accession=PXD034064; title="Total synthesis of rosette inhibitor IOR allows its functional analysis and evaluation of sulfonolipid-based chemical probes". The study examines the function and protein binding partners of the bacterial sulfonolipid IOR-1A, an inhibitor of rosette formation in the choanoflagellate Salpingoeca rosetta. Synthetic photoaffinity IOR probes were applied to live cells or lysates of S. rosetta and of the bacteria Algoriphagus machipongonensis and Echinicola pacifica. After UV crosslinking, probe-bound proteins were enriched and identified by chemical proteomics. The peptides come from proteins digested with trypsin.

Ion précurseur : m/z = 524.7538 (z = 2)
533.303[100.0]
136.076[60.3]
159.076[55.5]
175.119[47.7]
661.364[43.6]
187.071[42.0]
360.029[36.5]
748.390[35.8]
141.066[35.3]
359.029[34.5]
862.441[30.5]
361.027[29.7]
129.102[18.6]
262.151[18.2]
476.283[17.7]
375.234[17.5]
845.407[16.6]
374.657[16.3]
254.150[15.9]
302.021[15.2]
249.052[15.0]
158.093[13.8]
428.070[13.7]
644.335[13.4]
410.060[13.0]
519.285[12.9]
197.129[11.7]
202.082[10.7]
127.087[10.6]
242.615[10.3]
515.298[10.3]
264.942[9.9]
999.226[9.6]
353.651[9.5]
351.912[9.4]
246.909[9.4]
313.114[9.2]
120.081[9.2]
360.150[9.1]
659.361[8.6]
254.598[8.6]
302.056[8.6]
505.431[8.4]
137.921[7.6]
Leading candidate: GENSQGTLSR
Posterior probability: 0.99
Runners-up: none
Chemical formula: C40H69N15O18 | Error: -1.4 ppm | Explained intensity: 50% | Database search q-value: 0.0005 | Protein: Penicillin-binding protein 1A (mrcA, A0A918PUD7) | Protein positions: 152-161 | Organism: Echinicola pacifica | Order not shown by the fragments: G1-E2
What each peak is:
158.093  y1-NH3
159.076  a2
175.119  y1
187.071  b2
202.082  int. NS
262.151  y2
375.234  y3
476.283  y4
515.298  y5-H2O
533.303  y5
644.335  y6-NH3
661.364  y6
748.390  y7
845.407  y8-NH3
862.441  y8